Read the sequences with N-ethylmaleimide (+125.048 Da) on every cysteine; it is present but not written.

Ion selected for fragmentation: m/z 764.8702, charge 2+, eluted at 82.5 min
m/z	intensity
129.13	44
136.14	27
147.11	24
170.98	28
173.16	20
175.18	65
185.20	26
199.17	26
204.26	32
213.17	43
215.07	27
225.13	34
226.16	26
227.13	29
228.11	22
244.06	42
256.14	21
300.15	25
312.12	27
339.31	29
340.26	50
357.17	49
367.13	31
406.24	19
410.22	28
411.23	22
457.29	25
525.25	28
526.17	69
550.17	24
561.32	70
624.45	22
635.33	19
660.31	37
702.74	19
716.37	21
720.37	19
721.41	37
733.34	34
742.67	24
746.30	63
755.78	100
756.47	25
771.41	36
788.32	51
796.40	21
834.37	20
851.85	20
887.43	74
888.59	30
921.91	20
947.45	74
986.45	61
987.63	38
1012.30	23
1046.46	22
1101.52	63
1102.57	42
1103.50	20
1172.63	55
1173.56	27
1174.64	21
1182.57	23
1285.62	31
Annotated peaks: 129.13 [y1-H2O+]; 147.11 [y1+]; 204.26 [y2+]; 227.13 [b2-NH3+]; 244.06 [b2+]; 357.17 [b3+]; 410.22 [b4-H2O+]; 525.25 [b5-H2O+]; 526.17 [b5-NH3+]; 561.32 [y4+]; 660.31 [y5+]; 755.78 [prec-H2O++]; 788.32 [y6+]; 887.43 [y7+]; 888.59 [y7+ isotope]; 986.45 [y8+]; 987.63 [y8+ isotope]; 1101.52 [y9+]; 1102.57 [y9+ isotope]; 1172.63 [y10+]; 1173.56 [y10+ isotope]; 1285.62 [y11+]
Proposed peptides:
* QDLADVVQVCEGK | 99%
Modified residues: only the fixed ones
Calculated mass: 1527.7239 Da
Cleavages seen: 10 of 12
Measured neutral mass: 1527.726 Da

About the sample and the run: The study covers Homo sapiens and Mus musculus. Recorded for this sample: extract: in-gel tryptic digest. The protein sample was treated with trypsin for digestion. MS2 spectra: HCD, acquired on Orbitrap Fusion Lumos. Fragment masses are of low resolution, good to about 0.5 m/z.